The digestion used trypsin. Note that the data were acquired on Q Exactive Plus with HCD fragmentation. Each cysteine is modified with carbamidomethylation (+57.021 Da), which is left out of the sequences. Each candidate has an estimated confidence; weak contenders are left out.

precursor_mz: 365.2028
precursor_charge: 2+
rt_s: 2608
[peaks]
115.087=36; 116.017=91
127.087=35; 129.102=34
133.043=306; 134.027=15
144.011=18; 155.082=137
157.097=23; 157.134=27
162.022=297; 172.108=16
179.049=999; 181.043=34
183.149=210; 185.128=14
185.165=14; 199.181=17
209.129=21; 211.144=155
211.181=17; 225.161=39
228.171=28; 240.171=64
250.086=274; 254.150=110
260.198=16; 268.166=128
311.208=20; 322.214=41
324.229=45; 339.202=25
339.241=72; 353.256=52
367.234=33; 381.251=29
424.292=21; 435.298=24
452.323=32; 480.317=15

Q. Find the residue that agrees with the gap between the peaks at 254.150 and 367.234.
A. Observed difference: 113.084. Matching residue: leucine or isoleucine (L/I). Residue mass: 113.084.

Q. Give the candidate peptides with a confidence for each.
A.
1. VGPLLAC - 0.99

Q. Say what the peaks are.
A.
ion	m/z
y1+	179.049
imm(C(cam))	133.043
y2+	250.086
PL-CO internal	183.149
PL internal	211.144
GP internal	155.082
GPL internal	268.166
b3+	254.150
a4+	339.241
PLL internal	324.229
GP-CO internal	127.087
a2+	129.102
b4+	367.234
a5+	452.323
GPLL internal	381.251
LA-CO internal	157.134
b2+	157.097
b5+	480.317
LA internal	185.128

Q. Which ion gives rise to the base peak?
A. The ion y1+ gives the peak at m/z 179.049; it corresponds to the last residue (C), charge 1+.

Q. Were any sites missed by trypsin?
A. No missed cleavages.

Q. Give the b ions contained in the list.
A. b2, b3, b4 and b5.

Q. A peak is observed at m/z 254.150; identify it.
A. m/z 254.150 represents b3+, namely the first 3 residues (VGP), charge 1+.